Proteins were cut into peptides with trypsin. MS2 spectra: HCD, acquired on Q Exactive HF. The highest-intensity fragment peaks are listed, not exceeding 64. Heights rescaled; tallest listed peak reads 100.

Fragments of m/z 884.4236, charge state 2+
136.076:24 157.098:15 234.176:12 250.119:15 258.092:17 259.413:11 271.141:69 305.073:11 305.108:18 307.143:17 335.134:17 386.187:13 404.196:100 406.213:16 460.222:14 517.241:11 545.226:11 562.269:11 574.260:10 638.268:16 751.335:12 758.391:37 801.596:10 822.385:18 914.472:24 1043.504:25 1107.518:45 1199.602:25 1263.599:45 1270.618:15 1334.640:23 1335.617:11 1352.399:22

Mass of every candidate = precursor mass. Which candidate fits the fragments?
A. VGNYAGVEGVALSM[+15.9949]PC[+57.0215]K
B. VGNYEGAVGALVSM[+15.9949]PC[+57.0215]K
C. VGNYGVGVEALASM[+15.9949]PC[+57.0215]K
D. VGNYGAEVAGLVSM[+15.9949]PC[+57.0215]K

The answer is A. Matched b and y fragment ions: 11 for A, 6 for B, 7 for C and 7 for D.

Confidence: 99%
Fragment ions:
136.076 → Imm-Y
157.098 → b2+
258.092 → PC[+57.0215] internal
271.141 → b3+
307.143 → y2+
335.134 → GNY internal
386.187 → y3-H2O+
404.196 → y3+
545.226 → b6-NH3+
562.269 → b6+
638.268 → y5+
751.335 → y6+
758.391 → y7-CH4SO+
822.385 → y7+
914.472 → y9-CH4SO+
1107.518 → y10+
1199.602 → b13-H2O+
1263.599 → y12+
1334.640 → y13+